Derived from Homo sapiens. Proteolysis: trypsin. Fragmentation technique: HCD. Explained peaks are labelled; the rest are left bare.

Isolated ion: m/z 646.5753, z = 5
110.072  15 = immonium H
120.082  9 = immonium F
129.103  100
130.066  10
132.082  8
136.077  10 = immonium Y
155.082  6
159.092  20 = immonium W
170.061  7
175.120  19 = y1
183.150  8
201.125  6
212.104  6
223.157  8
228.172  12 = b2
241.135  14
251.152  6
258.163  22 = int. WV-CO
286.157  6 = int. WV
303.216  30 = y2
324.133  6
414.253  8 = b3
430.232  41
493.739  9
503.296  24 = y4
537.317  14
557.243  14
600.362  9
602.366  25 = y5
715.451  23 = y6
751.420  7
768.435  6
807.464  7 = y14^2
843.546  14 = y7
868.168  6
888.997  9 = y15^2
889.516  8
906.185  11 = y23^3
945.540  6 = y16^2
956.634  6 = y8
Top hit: VKWVDINDKLKLYASHSQFIKLVAEKR
Reliability: 98%
Mods: none; Molecular formula: C150H242N40O39; Monoisotopic mass: 3227.8183 Da; Explained intensity: 48%; Backbone bonds with an ion: 13 of 26; Protein match: ADP-ribose pyrophosphatase, mitochondrial (NUDT9, Q9BW91); Position in protein: 309-335; Observed mass: 3227.840 Da; Residues whose order the peaks leave open: V1-K2, D5-K11, A14-F19, A24-E25